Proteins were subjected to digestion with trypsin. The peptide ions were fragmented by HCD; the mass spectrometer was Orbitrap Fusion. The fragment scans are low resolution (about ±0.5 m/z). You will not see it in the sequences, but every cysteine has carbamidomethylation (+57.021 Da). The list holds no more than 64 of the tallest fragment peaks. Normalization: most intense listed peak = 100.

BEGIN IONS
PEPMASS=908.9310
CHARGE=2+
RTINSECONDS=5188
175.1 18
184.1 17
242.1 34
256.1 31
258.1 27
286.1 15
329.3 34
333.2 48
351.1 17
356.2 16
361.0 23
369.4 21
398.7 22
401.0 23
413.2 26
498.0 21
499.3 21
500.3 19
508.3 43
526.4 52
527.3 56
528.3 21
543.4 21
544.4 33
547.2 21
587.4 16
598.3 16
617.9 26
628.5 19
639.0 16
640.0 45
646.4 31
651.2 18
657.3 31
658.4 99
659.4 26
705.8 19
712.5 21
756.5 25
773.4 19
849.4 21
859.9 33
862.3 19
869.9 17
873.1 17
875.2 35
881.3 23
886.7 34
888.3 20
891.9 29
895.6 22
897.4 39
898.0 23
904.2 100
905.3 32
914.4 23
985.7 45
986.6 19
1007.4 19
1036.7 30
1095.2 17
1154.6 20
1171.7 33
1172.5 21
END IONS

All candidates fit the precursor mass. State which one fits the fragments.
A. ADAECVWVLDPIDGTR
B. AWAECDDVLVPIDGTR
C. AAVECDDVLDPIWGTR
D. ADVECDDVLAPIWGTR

Select A (ADAECVWVLDPIDGTR). Matching the b and y ions to the spectrum gives 11 for A, 7 for B, 8 for C and 5 for D.

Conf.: confident
Fragment annotation: 658.4 = y6 | 333.2 = y3 | 985.7 = y9 | 886.7 = y8 | 1171.7 = y10 | 646.4 = b6 | 258.1 = b3 | 659.4 = y6 isotope | 756.5 = y7-NH3 | 547.2 = b5 | 369.4 = b4-H2O | 543.4 = y5-H2O | 1172.5 = y10 isotope | 1154.6 = y10-NH3 | 986.6 = y9 isotope | 628.5 = b6-H2O | 773.4 = y7 | 175.1 = y1